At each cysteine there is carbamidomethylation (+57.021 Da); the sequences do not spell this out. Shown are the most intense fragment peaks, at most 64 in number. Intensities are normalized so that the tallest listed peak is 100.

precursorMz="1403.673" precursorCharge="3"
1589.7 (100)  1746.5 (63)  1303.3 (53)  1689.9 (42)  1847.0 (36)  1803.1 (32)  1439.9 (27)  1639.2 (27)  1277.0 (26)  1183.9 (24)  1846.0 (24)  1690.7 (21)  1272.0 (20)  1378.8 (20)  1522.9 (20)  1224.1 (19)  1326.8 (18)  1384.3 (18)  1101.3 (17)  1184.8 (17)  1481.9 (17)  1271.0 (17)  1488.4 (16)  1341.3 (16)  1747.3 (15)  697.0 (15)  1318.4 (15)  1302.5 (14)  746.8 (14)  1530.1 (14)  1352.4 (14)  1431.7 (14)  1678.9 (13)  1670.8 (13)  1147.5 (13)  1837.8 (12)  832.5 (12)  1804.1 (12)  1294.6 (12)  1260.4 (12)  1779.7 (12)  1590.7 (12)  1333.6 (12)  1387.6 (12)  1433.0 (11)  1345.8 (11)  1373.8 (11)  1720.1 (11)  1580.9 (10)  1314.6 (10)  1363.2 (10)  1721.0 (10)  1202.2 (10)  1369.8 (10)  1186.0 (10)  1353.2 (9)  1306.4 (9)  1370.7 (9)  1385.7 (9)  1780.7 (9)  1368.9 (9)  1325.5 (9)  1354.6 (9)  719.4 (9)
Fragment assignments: y23(2+) = 1352.4 | y28(2+) = 1639.2 | y32(2+) = 1846.0 | b6 = 719.4 | b7 +L = 832.5 | y21(2+) or y31(3+) = 1202.2
First choice: YFAHSILTVSEEEWNTGQTYTCVVAHEALPN[Deamidated]RVTER
Estimated probability: 40%
Other contenders: YFAHSILTVSEEEWNTGQ[Deamidated]TYTCVVAHEALPNRVTER (confidence 30%); YFAHSILTVSEEEWN[Deamidated]TGQTYTCVVAHEALPNRVTER (confidence 5%)
The fragments leave the site open.

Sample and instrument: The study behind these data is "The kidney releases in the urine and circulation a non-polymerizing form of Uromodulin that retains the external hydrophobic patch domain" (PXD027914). The material is from Homo sapiens. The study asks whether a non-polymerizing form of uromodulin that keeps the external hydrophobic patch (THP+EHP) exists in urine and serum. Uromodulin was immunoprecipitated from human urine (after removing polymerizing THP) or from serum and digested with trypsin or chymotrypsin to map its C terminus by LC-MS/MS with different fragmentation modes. Conditions of this sample: method: Orbitrap Fusion Lumos, trypsin digest, CID. The protein sample was treated with trypsin for digestion. Fragmented using CID. Expect fragment mass errors of up to 0.5 m/z.